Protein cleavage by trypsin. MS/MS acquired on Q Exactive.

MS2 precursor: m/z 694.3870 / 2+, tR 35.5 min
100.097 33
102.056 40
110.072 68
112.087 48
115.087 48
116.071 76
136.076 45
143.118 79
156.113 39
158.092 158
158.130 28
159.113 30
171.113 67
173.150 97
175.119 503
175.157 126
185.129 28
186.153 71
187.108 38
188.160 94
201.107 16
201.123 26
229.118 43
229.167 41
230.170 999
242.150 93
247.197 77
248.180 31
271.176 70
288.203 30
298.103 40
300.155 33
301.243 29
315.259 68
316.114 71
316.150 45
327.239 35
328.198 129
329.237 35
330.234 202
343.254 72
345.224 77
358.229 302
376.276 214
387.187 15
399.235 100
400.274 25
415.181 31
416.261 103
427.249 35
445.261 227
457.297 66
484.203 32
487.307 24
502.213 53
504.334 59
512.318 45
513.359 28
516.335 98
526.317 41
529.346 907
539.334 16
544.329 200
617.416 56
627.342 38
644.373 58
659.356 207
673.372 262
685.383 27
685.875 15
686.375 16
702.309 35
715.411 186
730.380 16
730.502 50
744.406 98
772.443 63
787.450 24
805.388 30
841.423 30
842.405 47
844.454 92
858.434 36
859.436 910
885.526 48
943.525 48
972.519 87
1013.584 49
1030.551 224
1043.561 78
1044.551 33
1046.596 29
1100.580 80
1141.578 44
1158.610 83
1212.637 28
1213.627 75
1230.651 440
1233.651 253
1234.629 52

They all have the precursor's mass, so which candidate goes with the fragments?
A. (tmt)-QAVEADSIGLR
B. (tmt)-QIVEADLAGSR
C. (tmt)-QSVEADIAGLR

C
Matched b and y ions stand at 7 for A, 3 for B and 19 for C.

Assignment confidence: high, 99%
Ion assignments:
m/z 102.06: imm(E)
m/z 112.09: imm(R-NH3)
m/z 143.12: int. GL-CO
m/z 158.09: y1-NH3+
m/z 159.11: int. SV-CO
m/z 171.11: int. GL
m/z 175.12: y1+
m/z 185.13: int. IA
m/z 187.11: int. SV
m/z 201.12: int. VE-CO
m/z 229.12: int. VE
m/z 230.17: tag ion
m/z 242.15: int. IAG
m/z 271.18: y2-NH3+
m/z 288.20: y2+
m/z 298.10: int. EAD-H2O
m/z 300.16: int. VEA
m/z 316.11: int. EAD
m/z 316.15: int. SVE
m/z 328.20: y3-NH3+
m/z 330.23: a1+
m/z 345.22: y3+
m/z 358.23: b1+
m/z 387.19: int. SVEA
m/z 399.24: y4-NH3+
m/z 415.18: int. VEAD
m/z 416.26: y4+
m/z 427.25: b2-H2O+
m/z 445.26: b2+
m/z 512.32: y5-NH3+
m/z 516.34: a3+
m/z 526.32: b3-H2O+
m/z 529.35: y5+
m/z 544.33: b3+
m/z 627.34: y6-NH3+
m/z 644.37: y6+
m/z 673.37: b4+
m/z 685.38: p-H2O++
m/z 685.88: p-NH3++
m/z 686.38: p-NH3++ isotope
m/z 715.41: y7+
m/z 744.41: b5+
m/z 841.42: b6-H2O+
m/z 842.41: b6-NH3+
m/z 844.45: y8+
m/z 859.44: b6+
m/z 943.53: y9+
m/z 972.52: b7+
m/z 1030.55: y10+
m/z 1043.56: b8+
m/z 1100.58: b9+
Likely co-fragmented peptide: (tmt)-LNSDILQK(tmt) (2+), giving y1+ 376.28, b2+ 457.30, y2+ 504.33, y3+ 617.42, b4+ 659.36, y4+ 730.50, b5+ 772.44, b6+ 885.53, b7+ 1013.58